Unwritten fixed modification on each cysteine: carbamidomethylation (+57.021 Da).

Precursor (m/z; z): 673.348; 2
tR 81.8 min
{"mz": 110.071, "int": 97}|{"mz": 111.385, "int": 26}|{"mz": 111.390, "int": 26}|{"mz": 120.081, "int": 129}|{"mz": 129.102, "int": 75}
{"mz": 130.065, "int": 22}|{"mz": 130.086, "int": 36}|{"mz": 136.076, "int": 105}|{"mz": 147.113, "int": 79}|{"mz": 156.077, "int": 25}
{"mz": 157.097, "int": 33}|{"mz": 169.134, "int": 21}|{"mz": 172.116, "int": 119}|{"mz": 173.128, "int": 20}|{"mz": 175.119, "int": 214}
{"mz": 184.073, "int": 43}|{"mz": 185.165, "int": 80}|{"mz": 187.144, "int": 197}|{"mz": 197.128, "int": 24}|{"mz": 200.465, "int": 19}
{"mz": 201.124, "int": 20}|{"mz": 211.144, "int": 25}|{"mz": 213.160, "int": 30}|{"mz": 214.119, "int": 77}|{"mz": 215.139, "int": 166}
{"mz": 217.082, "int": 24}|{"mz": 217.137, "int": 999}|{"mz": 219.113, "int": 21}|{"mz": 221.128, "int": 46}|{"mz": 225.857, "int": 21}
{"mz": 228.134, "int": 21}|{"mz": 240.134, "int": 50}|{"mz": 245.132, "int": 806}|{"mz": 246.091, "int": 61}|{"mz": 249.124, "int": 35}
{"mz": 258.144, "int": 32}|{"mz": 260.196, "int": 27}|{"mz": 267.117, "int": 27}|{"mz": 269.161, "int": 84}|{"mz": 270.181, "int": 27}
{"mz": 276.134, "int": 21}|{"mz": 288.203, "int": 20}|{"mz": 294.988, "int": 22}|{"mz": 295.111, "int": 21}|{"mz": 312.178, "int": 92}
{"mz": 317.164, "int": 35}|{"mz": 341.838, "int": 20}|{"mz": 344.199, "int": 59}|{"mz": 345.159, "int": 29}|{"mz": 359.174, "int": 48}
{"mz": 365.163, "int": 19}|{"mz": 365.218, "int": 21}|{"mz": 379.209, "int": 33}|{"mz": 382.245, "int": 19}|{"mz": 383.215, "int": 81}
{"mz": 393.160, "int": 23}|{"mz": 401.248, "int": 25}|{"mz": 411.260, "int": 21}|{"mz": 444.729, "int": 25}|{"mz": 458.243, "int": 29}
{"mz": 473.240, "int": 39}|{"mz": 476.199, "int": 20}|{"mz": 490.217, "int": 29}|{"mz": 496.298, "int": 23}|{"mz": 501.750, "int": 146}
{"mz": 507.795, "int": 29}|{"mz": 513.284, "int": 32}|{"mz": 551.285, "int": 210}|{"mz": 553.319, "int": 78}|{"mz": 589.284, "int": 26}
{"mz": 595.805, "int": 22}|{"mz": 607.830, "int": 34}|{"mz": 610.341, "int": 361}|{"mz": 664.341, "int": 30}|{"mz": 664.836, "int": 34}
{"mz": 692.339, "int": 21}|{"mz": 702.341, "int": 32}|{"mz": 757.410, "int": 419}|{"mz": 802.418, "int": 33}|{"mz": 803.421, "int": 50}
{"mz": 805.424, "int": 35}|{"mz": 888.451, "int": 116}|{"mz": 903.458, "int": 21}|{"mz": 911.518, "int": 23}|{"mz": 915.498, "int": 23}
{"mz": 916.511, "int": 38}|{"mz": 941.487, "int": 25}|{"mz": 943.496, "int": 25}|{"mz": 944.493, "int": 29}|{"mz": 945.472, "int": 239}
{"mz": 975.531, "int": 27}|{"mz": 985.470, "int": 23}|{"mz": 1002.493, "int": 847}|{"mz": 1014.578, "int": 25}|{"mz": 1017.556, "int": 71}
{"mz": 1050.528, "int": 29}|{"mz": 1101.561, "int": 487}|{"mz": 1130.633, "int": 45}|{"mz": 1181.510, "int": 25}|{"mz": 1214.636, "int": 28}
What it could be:
- MLVGGMFGGLAHR [99%]
PTMs: none
Formula: C59H96N18O14S2
Calculated monoisotopic mass: 1344.6795 Da
Explained intensity: 72%
Bond coverage: 12 of 12
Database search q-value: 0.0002
Source protein: Vacuolar sorting protein Vps3844 C-terminal domain-containing protein (A0A0F7SN22)
Species: Phaffia rhodozyma
Precursor neutral mass: 1344.681 Da
Order taken from the database: none
Peaks accounted for: 110.071 is immonium H, 120.081 is immonium F, 129.102 is int(VG-CO), 157.097 is int(VG), 175.119 is y1+, 185.165 is int(LV-CO), 213.160 is int(LV), 214.119 is int(VGG), 217.137 is a2+, 228.134 is int(GGL), 245.132 is b2+, 246.091 is int(GGM), 270.181 is int(LVG), 312.178 is y2+, 344.199 is b3+, 345.159 is int(VGGM), 379.209 is y7++, 383.215 is y3+, 393.160 is int(GGMF), 444.729 is y8++, 458.243 is b5+, 473.240 is y9++, 496.298 is y4+, 501.750 is y10++, 551.285 is y11++, 553.319 is y5+, 589.284 is b6+, 607.830 is y12++, 610.341 is y6+, 664.341 is precursor-H2O++, 664.836 is precursor-NH3++, 757.410 is y7+, 888.451 is y8+, 945.472 is y9+, 985.470 is y10-NH3+, 1002.493 is y10+, 1101.561 is y11+, 1214.636 is y12+

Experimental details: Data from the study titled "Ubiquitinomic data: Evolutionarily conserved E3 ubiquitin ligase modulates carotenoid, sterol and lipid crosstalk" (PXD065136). Source species: Phaffia rhodozyma. Experimental condition: strain: CBS 6938; genotype: wild type; material: cells; time: 12 h culture; extract: K-ε-GG ubiquitin remnant peptide enrichment. Proteins were proteolysed with trypsin. These are HCD spectra acquired on Q Exactive HF-X.